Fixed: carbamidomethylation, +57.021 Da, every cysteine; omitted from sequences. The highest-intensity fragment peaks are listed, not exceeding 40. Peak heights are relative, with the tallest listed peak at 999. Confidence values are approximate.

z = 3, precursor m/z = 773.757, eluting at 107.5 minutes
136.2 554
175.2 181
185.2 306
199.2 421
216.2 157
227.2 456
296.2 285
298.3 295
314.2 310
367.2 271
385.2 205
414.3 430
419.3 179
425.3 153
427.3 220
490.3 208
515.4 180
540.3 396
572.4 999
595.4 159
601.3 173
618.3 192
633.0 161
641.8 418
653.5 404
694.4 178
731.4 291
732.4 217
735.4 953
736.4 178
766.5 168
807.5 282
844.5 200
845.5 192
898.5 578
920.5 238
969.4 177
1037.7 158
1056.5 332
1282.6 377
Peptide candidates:
  IALIELITAVPESAYYGTPAAR - 0.99
Calculated mass: 2318.2522 Da
Bond coverage: 14 of 21
Organism: Salmonella phage
Identified fragments: 175.2 is y1 +R, 414.3 is y4 +PAA, 515.4 is y5 +T, 572.4 is y6 +G, 735.4 is y7 +Y, 898.5 is y8 +Y, 969.4 is y9 +A, 1056.5 is y10 +S, 1282.6 is y12 +PE, 641.8 is y12++, 185.2 is b2 +IA, 298.3 is b3 +L, 540.3 is b5 +IE, 653.5 is b6 +L, 766.5 is b7 +I, 1037.7 is b10 +TAV, 920.5 is b9-H2O, 136.2 is immonium Y, 736.4 is y7 M+1

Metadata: The sample derives from Salmonella phage SPN3US. The study asks whether mass spectrometry can characterise the proteome of the giant Salmonella phage SPN3US during liquid infection of Salmonella Typhimurium. Cultures were infected with phage or mock-infected with buffer and sampled at several time points after infection. Whole-cell proteins were separated by SDS-PAGE and each lane was cut into slices for LC-MS/MS. Experimental condition: material: cells; medium: M9CA medium with glucose. Digest: trypsin. For these measurements the instrument was Orbitrap Fusion Lumos. Fragment tolerance: 0.5 m/z.